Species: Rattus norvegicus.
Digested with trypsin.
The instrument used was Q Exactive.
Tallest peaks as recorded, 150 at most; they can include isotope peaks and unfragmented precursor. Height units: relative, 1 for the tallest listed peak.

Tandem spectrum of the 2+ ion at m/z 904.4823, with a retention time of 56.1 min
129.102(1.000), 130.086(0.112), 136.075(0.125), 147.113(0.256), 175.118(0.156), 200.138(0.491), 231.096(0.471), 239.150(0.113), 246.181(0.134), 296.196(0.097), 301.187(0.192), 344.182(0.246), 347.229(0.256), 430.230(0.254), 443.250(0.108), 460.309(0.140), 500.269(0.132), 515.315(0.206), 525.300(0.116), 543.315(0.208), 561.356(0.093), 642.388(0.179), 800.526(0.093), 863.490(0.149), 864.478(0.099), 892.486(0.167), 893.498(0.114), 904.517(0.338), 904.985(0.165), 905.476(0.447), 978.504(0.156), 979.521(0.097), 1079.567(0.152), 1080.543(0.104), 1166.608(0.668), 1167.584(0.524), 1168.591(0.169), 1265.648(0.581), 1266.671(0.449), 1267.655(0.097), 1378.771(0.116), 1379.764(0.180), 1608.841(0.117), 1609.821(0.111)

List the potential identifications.
AKTEIVSTDSNTTLTVK [secure, 99%]

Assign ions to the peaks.
y1 (147.113) | y2 (246.181) | y3 (347.229) | y4 (460.309) | y5 (561.356) | y8 (863.490) | y9 (978.504) | y10 (1079.567) | y11 (1166.608) | y12 (1265.648) | y13 (1378.771) | y15 (1608.841) | b2 (200.138) | b3 (301.187) | b4 (430.230) | b5 (543.315) | b6 (642.388) | y1-H2O (129.102) | y1-NH3 (130.086) | b5-H2O (525.300) | internal TE (231.096) | internal TEI (344.182) | internal TEIV (443.250) | y13 iso1 (1379.764)

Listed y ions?
y1, y2, y3, y4, y5, y8, y9, y10, y11, y12, y13 and y15.

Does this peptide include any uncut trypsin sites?
1: after K2.

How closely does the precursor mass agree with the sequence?
The error is -4.1 ppm, given a calculated m/z of 904.4860.